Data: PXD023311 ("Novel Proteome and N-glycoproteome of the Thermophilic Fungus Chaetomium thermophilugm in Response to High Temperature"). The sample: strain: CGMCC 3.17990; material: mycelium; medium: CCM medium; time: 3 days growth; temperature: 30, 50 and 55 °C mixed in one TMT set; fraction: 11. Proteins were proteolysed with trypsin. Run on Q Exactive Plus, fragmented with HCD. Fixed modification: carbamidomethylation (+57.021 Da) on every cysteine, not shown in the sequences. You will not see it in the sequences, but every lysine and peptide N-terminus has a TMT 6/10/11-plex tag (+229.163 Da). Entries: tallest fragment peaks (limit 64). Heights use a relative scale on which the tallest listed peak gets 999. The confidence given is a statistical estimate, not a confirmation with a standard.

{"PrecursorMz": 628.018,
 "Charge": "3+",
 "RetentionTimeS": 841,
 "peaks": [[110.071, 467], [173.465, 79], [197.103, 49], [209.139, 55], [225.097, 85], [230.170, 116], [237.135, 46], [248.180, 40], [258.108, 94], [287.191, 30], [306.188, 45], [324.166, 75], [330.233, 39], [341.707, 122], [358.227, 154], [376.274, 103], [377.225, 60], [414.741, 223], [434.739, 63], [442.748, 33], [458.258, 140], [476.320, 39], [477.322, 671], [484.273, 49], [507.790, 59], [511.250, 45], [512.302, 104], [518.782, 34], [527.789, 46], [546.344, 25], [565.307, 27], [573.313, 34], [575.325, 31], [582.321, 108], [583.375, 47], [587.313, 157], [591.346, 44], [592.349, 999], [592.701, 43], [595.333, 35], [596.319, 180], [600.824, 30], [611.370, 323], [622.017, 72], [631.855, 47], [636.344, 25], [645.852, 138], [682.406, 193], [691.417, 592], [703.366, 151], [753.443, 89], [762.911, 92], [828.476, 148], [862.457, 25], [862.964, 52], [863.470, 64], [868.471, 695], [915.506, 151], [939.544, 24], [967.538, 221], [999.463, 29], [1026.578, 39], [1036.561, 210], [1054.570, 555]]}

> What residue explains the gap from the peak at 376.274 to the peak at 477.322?
It works out to 101.048, which fits threonine (T) (residue mass 101.048).

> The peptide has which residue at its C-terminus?
K, that is, lysine.

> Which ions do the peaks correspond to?
- 376.274: y1 +K
- 477.322: y2 +T
- 592.349: y3 +N(+0.98)
- 691.417: y4 +V
- 828.476: y5 +H
- 414.741: y5++
- 915.506: y6 +S
- 458.258: y6++
- 507.790: y7++ +V
- 565.307: y8++ +D
- 600.824: y9++ +A
- 636.344: y10++ +A
- 762.911: y13++ +PGV
- 287.191: b1 +G
- 358.227: b2 +A
- 512.302: b4 +PG
- 611.370: b5 +V
- 682.406: b6 +A
- 753.443: b7 +A
- 868.471: b8 +D
- 967.538: b9 +V
- 1054.570: b10 +S
- 596.319: b11++ +H
- 645.852: b12++ +V
- 703.366: b13++ +N(+0.98)
- 575.325: y3-NH3
- 1036.561: b10-H2O
- 587.313: b11-H2O++
- 330.233: a2
- 583.375: a5
- 939.544: a9
- 1026.578: a10
- 622.017: precursor-H2O+++
- 197.103: internal-SH-CO
- 209.139: internal-HV-CO
- 225.097: internal-SH
- 237.135: internal-HV
- 258.108: internal-AAD
- 324.166: internal-VSH
- 511.250: internal-PGVAAD
- 110.071: Imm-H
- 230.170: tag ion

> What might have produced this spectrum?
GAPGVAADVSHVN(+0.98)TK
Est. probability: 99%

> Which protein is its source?
Malate dehydrogenase (CTHT_0032190, G0S4Z3, Chaetomium thermophilum), residues 55 to 69.

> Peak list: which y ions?
y1, y2, y3, y4, y5, y6, y7, y8, y9, y10 and y13.

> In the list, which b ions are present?
b1, b2, b4, b5, b6, b7, b8, b9, b10, b11, b12 and b13.